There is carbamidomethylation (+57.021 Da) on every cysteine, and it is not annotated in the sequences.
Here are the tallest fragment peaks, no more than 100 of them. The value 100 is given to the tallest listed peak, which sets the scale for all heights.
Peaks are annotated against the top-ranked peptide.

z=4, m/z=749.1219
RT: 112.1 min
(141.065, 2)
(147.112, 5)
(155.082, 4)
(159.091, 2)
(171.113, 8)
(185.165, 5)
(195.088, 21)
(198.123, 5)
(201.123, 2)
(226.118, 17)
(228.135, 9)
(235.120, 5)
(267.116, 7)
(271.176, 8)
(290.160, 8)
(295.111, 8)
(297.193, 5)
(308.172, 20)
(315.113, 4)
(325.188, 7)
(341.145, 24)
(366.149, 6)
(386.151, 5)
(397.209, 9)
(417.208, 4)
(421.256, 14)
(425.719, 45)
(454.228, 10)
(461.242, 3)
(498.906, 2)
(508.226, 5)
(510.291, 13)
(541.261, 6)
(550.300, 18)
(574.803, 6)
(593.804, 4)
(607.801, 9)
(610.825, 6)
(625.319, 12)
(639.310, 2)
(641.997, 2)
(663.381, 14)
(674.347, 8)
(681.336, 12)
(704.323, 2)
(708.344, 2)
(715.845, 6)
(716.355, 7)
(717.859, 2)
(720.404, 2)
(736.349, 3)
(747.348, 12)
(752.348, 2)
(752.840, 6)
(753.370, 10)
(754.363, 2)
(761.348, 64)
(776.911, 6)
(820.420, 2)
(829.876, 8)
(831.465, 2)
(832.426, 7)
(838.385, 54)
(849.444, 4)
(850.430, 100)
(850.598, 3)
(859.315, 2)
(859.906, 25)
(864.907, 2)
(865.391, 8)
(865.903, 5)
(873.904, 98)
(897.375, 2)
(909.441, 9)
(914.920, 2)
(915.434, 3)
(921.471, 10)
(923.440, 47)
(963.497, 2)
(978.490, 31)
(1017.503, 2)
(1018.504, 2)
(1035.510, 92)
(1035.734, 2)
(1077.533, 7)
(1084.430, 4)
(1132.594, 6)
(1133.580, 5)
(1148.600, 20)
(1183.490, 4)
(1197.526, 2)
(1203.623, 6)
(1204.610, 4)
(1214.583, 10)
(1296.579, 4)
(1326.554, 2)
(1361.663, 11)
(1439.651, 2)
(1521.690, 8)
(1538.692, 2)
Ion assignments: 147.112 y1 +K, 397.209 y3 +SY, 510.291 y4 +L, 625.319 y5 +D, 753.370 y6 +Q, 850.430 y7 +P, 425.719 y7^2, 921.471 y8 +A, 461.242 y8^2, 978.490 y9 +G, 1035.510 y10 +G, 1148.600 y11 +I, 574.803 y11^2, 195.088 b2 +HG, 308.172 b3 +I, 421.256 b4 +I, 550.300 b5 +E, 663.381 b6 +I, 720.404 b7 +G, 849.444 b8 +E, 963.497 b9 +N, 1077.533 b10 +N, 1214.583 b11 +H, 607.801 b11^2, 1361.663 b12 +F, 681.336 b12^2, 1521.690 b13 +C, 761.348 b13^2, 838.385 b15^2 +PG, 873.904 b16^2 +A, 923.440 b17^2 +V, 736.349 y6-17, 832.426 y7-18, 417.208 y7-17^2, 1017.503 y10-18, 290.160 b3-18, 752.348 b13-18^2, 752.840 b13-17^2, 829.876 b15-17^2, 864.907 b16-18^2, 865.391 b16-17^2, 914.920 b17-17^2, 155.082 int(PG), 171.113 int(GI), 198.123 int(PQ-28), 201.123 int(LS), 226.118 int(PQ), 228.135 int(GAV), 315.113 int(CPG), 325.188 int(PGAV), 341.145 int(PQD), 366.149 int(NNH), 386.151 int(CPGA), 454.228 int(PQDL), 541.261 int(PQDLS), 704.323 int(PQDLSY), 1018.504 y10-18+i
Proposed sequence: HGIIEIGENNHFCPGAVIGGAPQDLSYK
Estimated confidence: confident
Calculated mass: 2992.4501 Da; Error: +2.8 ppm; Cleavages seen: 24 of 27; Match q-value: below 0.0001; Species: Bdellovibrio bacteriovorus; Stretches of unproven order: H1-G2, P14-G15, S26-Y27

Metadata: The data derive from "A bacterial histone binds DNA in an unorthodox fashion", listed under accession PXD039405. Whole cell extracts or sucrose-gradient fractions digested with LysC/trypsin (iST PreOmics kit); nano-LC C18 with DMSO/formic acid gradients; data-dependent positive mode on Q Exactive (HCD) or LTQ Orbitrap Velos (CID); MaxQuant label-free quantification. The sample: organism: Bdellovibrio bacteriovorus; material: cells; extract: whole cell extract; method: Q Exactive, HCD, 120 min gradient. Digestion enzyme: trypsin. Spectra were acquired by HCD fragmentation.